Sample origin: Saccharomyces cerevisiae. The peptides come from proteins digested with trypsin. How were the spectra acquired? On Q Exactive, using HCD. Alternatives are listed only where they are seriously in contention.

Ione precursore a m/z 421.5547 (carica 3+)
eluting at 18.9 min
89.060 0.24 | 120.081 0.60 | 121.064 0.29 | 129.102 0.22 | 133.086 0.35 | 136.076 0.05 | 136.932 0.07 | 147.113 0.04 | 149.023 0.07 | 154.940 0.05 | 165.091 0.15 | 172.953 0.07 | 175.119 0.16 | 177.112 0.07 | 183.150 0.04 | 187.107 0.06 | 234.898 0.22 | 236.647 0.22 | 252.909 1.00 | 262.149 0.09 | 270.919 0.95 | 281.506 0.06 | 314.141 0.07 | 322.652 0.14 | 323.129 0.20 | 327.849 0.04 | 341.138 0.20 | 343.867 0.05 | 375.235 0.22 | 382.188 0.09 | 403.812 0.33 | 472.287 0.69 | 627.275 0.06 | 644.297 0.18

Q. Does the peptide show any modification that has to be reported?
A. No modifications to list.

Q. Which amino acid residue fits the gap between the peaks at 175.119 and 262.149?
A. Taking the difference yields 87.030, in agreement with serine (S), residue mass 87.032.

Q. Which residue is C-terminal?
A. Arginine, written R.

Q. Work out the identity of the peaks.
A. immonium F = 120.081, y(1) = 175.119, y(4)++ = 236.647, y(2) = 262.149, b(5)-NH3++ = 314.141, b(5)++ = 322.652, y(3) = 375.235, y(4) = 472.287, b(5)-NH3 = 627.275, b(5) = 644.297

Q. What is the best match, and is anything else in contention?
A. KRDEDFPLSR
Chance of being right: 0.99